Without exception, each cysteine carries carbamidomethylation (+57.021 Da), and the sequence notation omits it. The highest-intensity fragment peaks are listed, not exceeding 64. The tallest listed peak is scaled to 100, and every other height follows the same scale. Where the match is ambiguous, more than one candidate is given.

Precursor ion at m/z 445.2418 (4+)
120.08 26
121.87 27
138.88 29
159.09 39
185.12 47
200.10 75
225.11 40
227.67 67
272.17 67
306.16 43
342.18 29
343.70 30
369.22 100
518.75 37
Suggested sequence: AQWFAIQHISLNPPR 0.60; or another sequence or form 0.40
Neutral mass: 1776.938 Da
Identified fragments: [(272.17, "y2"), (369.22, "y3"), (185.12, "y3++"), (200.10, "b2"), (120.08, "imm F"), (159.09, "imm W")]

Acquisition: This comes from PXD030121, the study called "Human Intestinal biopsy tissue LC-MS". Taxonomy: Homo sapiens. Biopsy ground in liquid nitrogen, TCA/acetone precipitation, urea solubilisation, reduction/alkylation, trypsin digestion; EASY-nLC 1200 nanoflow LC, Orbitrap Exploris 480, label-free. The sample was digested using trypsin. Spectra were recorded on Orbitrap Exploris 480 using HCD fragmentation.